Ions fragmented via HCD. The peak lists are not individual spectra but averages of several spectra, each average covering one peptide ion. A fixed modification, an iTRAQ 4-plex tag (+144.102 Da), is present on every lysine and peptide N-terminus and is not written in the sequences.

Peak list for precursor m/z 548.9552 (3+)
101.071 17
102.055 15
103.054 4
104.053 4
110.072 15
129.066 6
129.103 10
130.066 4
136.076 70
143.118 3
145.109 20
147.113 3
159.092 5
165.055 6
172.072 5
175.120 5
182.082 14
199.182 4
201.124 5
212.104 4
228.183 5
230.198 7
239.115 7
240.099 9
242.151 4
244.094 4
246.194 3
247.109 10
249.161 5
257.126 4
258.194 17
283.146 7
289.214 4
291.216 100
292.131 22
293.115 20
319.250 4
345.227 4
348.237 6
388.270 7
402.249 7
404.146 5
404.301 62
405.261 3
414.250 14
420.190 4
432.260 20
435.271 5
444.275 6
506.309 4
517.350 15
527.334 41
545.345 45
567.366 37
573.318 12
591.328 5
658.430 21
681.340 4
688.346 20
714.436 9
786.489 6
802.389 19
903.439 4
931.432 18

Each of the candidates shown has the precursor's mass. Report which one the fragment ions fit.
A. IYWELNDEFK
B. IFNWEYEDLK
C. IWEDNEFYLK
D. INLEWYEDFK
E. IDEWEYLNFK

Selected: C, IWEDNEFYLK. Matched b and y ions per candidate: 2 for A, 4 for B, 10 for C, 2 for D and 3 for E.

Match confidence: 0.99
Ions assigned:
- 291.216: y1 +K
- 404.301: y2 +L
- 567.366: y3 +Y
- 714.436: y4 +F
- 258.194: b1 +I
- 444.275: b2 +W
- 573.318: b3 +E
- 688.346: b4 +D
- 802.389: b5 +N
- 931.432: b6 +E
- 230.198: a1
- 903.439: a6
- 244.094: internal NE
- 102.055: imm(E)
- 136.076: imm(Y)
- 159.092: imm(W)
- 145.109: tag ion